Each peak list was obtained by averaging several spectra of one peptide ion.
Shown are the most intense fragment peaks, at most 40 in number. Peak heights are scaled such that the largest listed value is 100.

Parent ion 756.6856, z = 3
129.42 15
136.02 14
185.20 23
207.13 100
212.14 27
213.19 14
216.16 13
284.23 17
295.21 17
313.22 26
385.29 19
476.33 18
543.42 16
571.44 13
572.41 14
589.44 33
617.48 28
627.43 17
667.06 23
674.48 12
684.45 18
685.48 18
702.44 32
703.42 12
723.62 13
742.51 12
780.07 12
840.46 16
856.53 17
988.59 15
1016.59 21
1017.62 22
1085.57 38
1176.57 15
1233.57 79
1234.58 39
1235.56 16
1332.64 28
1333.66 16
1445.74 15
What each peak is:
284.23 → y2
385.29 → y3
627.43 → y5
742.51 → y6
856.53 → y7
1016.59 → y8
1176.57 → y9
1233.57 → y10
617.48 → y10^2+
1332.64 → y11
667.06 → y11^2+
1445.74 → y12
723.62 → y12^2+
780.07 → y13^2+
207.13 → a2
1017.62 → y17^2+ or b9-18
136.02 → immonium Y
1234.58 → y10 M+1
1333.66 → y11 M+1
Interpretation: SFPNTYLLVGC[Carbamidomethyl]C[Carbamidomethyl]NDELTHK
ID confidence: almost certain, 99%
Calculated mass: 2267.0351 Da

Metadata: The sample was obtained from Zea mays. These are HCD spectra. Fragment tolerance: 0.5 m/z.